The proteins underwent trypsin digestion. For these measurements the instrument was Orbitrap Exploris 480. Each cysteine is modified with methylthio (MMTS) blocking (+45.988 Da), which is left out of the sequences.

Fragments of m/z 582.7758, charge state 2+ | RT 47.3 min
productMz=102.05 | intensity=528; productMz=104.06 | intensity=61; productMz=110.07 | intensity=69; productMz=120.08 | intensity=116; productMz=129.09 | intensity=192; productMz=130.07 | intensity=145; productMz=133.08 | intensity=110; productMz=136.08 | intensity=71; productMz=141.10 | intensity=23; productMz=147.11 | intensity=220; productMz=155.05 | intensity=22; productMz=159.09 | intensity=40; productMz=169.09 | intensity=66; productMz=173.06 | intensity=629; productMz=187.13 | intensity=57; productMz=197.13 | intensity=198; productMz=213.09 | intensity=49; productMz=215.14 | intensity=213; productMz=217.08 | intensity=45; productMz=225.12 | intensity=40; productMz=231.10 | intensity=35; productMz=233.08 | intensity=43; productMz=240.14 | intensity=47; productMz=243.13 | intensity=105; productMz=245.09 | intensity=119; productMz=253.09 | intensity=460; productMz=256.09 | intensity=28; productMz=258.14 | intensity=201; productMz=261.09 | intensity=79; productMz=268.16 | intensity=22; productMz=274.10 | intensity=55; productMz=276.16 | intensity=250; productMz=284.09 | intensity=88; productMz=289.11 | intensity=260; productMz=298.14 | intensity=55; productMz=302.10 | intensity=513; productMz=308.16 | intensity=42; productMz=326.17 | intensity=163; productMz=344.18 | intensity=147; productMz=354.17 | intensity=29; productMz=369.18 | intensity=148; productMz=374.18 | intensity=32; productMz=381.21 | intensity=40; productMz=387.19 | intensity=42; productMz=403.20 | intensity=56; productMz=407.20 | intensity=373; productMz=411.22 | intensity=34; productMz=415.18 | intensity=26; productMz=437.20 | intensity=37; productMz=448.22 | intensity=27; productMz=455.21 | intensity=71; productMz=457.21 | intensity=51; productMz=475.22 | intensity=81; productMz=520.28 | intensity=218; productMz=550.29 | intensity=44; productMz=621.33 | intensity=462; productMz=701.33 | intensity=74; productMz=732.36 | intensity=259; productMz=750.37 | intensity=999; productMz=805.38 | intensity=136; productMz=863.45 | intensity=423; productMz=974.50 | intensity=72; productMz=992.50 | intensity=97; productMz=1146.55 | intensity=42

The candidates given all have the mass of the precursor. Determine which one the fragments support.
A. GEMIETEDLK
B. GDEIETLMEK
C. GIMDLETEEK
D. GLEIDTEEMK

Answer: B (GDEIETLMEK).

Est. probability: 99%
Annotated peaks: {"y1": 147.11, "y2": 276.16, "y3": 407.20, "y4": 520.28, "y5": 621.33, "y6": 750.37, "y7": 863.45, "y8": 992.50, "b2": 173.06, "b3": 302.10, "b4": 415.18, "y2-H2O": 258.14, "y6-H2O": 732.36, "b2-H2O": 155.05, "b3-H2O": 284.09, "a3": 274.10, "a4": 387.19, "int TL-H2O": 197.13, "int ET-H2O": 213.09, "int TL": 215.14, "int EI-H2O": 225.12, "int ET": 231.10, "int EI": 243.13, "int ME": 261.09, "int IET-H2O": 326.17, "int IET": 344.18, "int ETLM": 475.22, "Imm-E": 102.05}